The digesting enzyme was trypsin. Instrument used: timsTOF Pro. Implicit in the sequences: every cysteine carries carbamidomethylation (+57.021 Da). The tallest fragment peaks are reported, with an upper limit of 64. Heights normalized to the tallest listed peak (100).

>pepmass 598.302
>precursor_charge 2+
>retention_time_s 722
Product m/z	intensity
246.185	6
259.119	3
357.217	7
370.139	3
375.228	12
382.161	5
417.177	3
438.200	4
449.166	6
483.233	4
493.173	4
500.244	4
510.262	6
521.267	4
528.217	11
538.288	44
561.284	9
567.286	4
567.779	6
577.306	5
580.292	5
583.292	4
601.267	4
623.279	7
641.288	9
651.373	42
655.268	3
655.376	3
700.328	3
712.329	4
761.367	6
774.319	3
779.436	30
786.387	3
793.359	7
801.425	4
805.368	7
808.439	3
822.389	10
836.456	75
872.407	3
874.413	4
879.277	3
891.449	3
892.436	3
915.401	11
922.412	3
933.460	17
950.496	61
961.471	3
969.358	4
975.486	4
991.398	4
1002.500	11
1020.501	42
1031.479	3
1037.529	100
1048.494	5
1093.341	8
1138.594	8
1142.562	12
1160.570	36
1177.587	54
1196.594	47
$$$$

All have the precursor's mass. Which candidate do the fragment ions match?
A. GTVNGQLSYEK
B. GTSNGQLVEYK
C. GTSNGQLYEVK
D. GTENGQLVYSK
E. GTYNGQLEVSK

Candidate C, GTSNGQLYEVK. The number of matched b and y ions is 2 for A, 8 for B, 10 for C, 3 for D and 2 for E.

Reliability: 99%
Marked peaks: 246.185 is y2+, 357.217 is y3-H2O+, 375.228 is y3+, 417.177 is b5+, 510.262 is y9-H2O++, 521.267 is y4-NH3+, 528.217 is b6-NH3+, 538.288 is y4+, 561.284 is y10-NH3++, 641.288 is b7-NH3+, 651.373 is y5+, 779.436 is y6+, 836.456 is y7+, 933.460 is y8-NH3+, 950.496 is y8+, 1020.501 is y9-NH3+, 1031.479 is b10-H2O+, 1037.529 is y9+, 1138.594 is y10+